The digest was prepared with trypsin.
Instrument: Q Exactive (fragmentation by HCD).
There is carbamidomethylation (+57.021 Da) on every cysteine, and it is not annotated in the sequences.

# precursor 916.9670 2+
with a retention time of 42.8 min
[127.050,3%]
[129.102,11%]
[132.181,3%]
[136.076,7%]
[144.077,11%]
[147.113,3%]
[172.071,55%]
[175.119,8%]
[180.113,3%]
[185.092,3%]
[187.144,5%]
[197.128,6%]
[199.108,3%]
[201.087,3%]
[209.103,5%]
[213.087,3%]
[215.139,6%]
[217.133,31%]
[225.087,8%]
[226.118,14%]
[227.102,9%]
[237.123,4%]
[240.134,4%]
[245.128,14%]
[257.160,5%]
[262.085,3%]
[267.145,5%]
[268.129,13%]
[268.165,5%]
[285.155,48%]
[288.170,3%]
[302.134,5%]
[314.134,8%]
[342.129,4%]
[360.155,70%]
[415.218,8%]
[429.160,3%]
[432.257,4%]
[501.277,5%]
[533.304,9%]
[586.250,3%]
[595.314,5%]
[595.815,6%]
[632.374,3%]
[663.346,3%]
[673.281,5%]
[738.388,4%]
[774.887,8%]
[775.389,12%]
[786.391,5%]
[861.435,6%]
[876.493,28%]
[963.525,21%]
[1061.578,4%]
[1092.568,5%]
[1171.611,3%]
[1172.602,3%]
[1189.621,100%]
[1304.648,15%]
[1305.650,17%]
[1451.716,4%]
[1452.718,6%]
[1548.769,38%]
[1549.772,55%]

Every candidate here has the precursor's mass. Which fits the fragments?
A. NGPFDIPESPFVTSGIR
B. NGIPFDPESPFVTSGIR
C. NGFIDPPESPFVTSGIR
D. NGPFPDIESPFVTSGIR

Option B. Matching b and y ions: 10 for A, 15 for B, 10 for C and 8 for D.

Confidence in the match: almost certain
Interpreted peaks:
1189.621	y11
360.155	internal PFD
1549.772	y14 M+1
172.071	b2
285.155	b3
1548.769	y14
217.133	internal PF-CO
876.493	y8
963.525	y9
1305.650	y12 M+1
1304.648	y12
245.128	internal PF
268.129	b3-NH3
775.389	y14++ M+1
144.077	a2
227.102	internal PE
533.304	y5
175.119	y1
314.134	internal PES
774.887	y14++
595.815	y11++ M+1
1452.718	y13 M+1
595.314	y11++
257.160	a3
268.165	internal GIP
267.145	b3-H2O
673.281	internal PFDPES
1092.568	y10
1451.716	y13
342.129	internal DPE
432.257	y4
586.250	internal PFDPE
213.087	internal DP
1172.602	y11-NH3
632.374	y6
185.092	internal SP
199.108	internal PE-CO
429.160	internal DPES
1171.611	y11-H2O